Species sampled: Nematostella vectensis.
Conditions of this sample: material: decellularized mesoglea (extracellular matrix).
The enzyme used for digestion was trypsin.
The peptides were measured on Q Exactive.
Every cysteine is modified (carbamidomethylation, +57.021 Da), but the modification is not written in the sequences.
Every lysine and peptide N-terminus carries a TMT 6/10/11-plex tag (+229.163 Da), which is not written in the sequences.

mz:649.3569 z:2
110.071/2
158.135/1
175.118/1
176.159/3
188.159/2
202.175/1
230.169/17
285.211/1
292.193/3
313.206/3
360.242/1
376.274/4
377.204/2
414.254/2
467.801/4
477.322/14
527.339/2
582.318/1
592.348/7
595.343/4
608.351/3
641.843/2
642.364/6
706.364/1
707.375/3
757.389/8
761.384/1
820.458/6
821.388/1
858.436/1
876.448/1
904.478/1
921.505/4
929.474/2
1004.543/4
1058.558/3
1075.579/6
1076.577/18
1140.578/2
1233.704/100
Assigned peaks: 376.27: y1 +K; 477.32: y2 +T; 592.35: y3 +D; 707.38: y4 +D; 820.46: y5 +L; 921.51: y6 +T; 377.20: b1 +M[Oxidation]; 706.36: b4 +TLD; 821.39: b5 +D; 904.48: y6-NH3; 414.25: b2-CH4SO; 527.34: b3-CH4SO; 642.36: b4-CH4SO; 757.39: b5-CH4SO; 858.44: b6-CH4SO; 230.17: intact tag
ID: M[Oxidation]TLDDTK (very strong)
Theoretical neutral mass: 1296.7001 Da | Mass error: -0.7 ppm | Bond coverage: 6 of 6 | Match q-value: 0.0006 | Source protein: Uncharacterized protein (NEMVEDRAFT_v1g232537, A7S0N9) | Neutral mass: 1296.699 Da